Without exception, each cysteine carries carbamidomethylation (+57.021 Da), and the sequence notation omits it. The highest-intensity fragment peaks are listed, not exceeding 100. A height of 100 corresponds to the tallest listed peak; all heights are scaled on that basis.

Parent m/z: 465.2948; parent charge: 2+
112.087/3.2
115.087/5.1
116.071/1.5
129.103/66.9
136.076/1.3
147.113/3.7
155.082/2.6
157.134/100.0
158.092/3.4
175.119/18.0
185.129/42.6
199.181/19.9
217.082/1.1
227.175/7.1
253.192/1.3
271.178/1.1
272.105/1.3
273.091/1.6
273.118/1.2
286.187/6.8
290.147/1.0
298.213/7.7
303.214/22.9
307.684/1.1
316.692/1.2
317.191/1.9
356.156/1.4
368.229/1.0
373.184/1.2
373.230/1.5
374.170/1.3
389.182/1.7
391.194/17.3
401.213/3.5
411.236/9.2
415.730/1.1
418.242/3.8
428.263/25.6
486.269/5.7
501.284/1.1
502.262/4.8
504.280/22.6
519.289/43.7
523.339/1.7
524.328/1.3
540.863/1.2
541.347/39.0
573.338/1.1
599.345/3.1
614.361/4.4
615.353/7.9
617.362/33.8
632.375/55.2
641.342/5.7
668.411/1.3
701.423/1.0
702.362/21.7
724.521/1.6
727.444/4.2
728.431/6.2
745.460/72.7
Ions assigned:
147.113 → y1 +K
303.214 → y2 +R
418.242 → y3 +D
519.289 → y4 +T
632.375 → y5 +L
316.692 → y5++
745.460 → y6 +L
373.230 → y6++
185.129 → b2 +AI
298.213 → b3 +L
129.103 → y1-H2O
286.187 → y2-NH3
401.213 → y3-NH3
501.284 → y4-H2O
502.262 → y4-NH3
614.361 → y5-H2O
615.353 → y5-NH3
307.684 → y5-H2O++
727.444 → y6-H2O
728.431 → y6-NH3
157.134 → a2
199.181 → internal IL-CO
217.082 → internal TD
227.175 → internal IL
373.184 → internal TDR
486.269 → internal LTDR
112.087 → immonium R-NH3
Sequences that fit:
1. AILLTDRK | near certain, 99%
Elemental formula: C41H76N12O12
Theoretical neutral mass: 928.5706 Da
Precursor error: +4.8 ppm
Intensity explained: 68%
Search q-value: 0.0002

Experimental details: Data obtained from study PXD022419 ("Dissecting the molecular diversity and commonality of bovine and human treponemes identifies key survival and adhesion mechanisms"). Sample details: material: cell pellet. Proteins were digested with trypsin. Instrument for these spectra: Q Exactive.